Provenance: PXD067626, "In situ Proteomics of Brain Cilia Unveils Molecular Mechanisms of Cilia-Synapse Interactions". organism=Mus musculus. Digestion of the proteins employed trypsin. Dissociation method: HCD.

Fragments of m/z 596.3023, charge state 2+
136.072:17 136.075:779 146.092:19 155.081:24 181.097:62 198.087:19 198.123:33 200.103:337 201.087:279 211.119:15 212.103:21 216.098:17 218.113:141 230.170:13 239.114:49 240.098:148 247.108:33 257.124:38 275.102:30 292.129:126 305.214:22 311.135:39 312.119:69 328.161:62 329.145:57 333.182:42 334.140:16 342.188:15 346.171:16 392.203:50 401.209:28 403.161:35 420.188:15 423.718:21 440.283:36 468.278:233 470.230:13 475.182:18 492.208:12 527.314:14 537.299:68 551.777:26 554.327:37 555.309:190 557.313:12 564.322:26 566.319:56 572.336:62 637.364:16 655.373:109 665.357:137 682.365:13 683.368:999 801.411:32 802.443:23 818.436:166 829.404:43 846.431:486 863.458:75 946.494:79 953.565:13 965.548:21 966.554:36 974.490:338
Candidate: (+304.21)-YSQYQQA - 98%
PTMs: a TMTpro tag on the N-terminus
Molecular formula: C47[13C]7H79N11[15N]2O17
Theoretical neutral mass: 1190.5892 Da
Explained intensity: 79%
Cleavages seen: 5 of 6
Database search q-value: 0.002
Protein match: Protein arginine N-methyltransferase 5 (Prmt5, Q8CIG8)
Position in protein: 334-340
Protein's organism: Mus musculus
Neutral mass: 1190.590 Da
Specificity: one end was not made by the enzyme
Order taken from the database: Q6-A7
Ion assignments:
136.072 17 unknown
136.075 779 immonium Y
146.092 19 unknown
155.081 24 unknown
181.097 62 unknown
198.087 19 SQ-H2O internal
198.123 33 unknown
200.103 337 y2-H2O
201.087 279 y2-NH3
211.119 15 unknown
212.103 21 unknown
216.098 17 SQ internal
218.113 141 y2
230.170 13 unknown
239.114 49 unknown
240.098 148 unknown
247.108 33 unknown
257.124 38 QQ internal
275.102 30 unknown
292.129 126 QY internal
305.214 22 cleaved tag
311.135 39 unknown
312.119 69 unknown
328.161 62 y3-H2O
329.145 57 y3-NH3
333.182 42 unknown
334.140 16 unknown
342.188 15 unknown
346.171 16 y3
392.203 50 unknown
401.209 28 unknown
403.161 35 unknown
420.188 15 QYQ internal
423.718 21 unknown
440.283 36 a1
468.278 233 b1
470.230 13 unknown
475.182 18 unknown
492.208 12 y4-NH3
527.314 14 a2
537.299 68 b2-H2O
551.777 26 unknown
554.327 37 unknown
555.309 190 b2
557.313 12 unknown
564.322 26 unknown
566.319 56 unknown
572.336 62 unknown
637.364 16 unknown
655.373 109 a3
665.357 137 b3-H2O
682.365 13 unknown
683.368 999 b3
801.411 32 unknown
802.443 23 unknown
818.436 166 a4
829.404 43 b4-NH3
846.431 486 b4
863.458 75 unknown
946.494 79 a5
953.565 13 unknown
965.548 21 unknown
966.554 36 unknown
974.490 338 b5